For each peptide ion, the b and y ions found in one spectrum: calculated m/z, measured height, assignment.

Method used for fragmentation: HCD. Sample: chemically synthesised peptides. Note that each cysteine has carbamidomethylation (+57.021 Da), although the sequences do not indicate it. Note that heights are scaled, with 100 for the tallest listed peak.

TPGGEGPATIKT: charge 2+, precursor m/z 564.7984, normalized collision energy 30
* (199.108, 11) b2
* (248.160, 34) y2
* (442.193, 10) b5
* (514.275, 100) y11 2+
* (667.305, 14) b8
* (687.404, 18) y7
* (768.352, 22) b9
* (873.468, 9) y9
* (881.436, 18) b10
* (930.489, 41) y10

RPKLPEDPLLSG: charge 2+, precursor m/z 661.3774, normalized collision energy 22
* (486.292, 25) y5
* (523.803, 31) b9 2+
* (580.345, 100) b10 2+
* (623.861, 31) b11 2+
* (836.462, 25) b7

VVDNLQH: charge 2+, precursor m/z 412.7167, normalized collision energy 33
* (156.077, 100) y1
* (199.144, 24) b2
* (284.135, 22) y2
* (314.171, 2) b3
* (363.182, 1) y6 2+
* (397.219, 13) y3
* (511.262, 17) y4
* (626.289, 60) y5
* (725.358, 21) y6